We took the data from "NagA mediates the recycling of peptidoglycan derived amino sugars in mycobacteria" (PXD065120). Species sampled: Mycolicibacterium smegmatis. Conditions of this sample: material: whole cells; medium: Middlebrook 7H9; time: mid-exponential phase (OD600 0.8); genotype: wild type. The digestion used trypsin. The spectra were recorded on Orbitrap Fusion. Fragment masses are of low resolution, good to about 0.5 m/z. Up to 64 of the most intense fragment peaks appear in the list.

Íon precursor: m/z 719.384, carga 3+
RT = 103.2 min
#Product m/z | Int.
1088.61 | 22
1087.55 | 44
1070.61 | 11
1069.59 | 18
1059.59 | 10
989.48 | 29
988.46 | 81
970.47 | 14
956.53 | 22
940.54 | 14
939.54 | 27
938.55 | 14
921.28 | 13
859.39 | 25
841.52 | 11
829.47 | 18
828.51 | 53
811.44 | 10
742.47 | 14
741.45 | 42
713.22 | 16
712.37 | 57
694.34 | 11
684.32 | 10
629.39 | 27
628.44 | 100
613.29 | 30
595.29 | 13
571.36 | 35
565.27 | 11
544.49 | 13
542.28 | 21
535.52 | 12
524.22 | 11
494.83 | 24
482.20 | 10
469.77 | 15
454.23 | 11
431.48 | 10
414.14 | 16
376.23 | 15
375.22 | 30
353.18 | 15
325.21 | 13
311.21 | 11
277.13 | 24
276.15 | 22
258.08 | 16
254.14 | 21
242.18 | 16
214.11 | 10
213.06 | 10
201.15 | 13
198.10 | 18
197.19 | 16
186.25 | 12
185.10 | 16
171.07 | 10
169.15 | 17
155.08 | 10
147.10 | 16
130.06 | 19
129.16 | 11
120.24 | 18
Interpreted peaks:
m/z 147.10: y1 +K
m/z 276.15: y2 +E
m/z 375.22: y3 +V
m/z 571.36: y5 +PV
m/z 628.44: y6 +G
m/z 741.45: y7 +L
m/z 828.51: y8 +S
m/z 956.53: y9 +Q
m/z 1069.59: y10 +L
m/z 277.13: b2 +EF
m/z 414.14: b3 +H
m/z 542.28: b4 +Q
m/z 613.29: b5 +A
m/z 712.37: b6 +V
m/z 859.39: b7 +F
m/z 988.46: b8 +E
m/z 494.83: b8 2+
m/z 1087.55: b9 +V
m/z 544.49: b9 2+
m/z 129.16: y1-H2O
m/z 130.06: y1-NH3
m/z 811.44: y8-NH3
m/z 938.55: y9-H2O
m/z 939.54: y9-NH3
m/z 524.22: b4-H2O
m/z 595.29: b5-H2O
m/z 694.34: b6-H2O
m/z 970.47: b8-H2O
m/z 684.32: a6
m/z 120.24: immonium F
m/z 629.39: y6 isotope
m/z 713.22: b6 isotope
m/z 742.47: y7 isotope
m/z 829.47: y8 isotope
m/z 989.48: b8 isotope
m/z 1070.61: y10 isotope
m/z 1088.61: b9 isotope
Putative peptide: EFHQAVFEVLQSLGPVVEK
Conf.: 0.99
Competing matches: none close
Intensity explained: 73% | Bonds covered: 16 of 18 | Protein's organism: Mycolicibacterium smegmatis | Precursor neutral mass: 2155.130 Da | Residues whose order the peaks leave open: E1-F2, P15-V16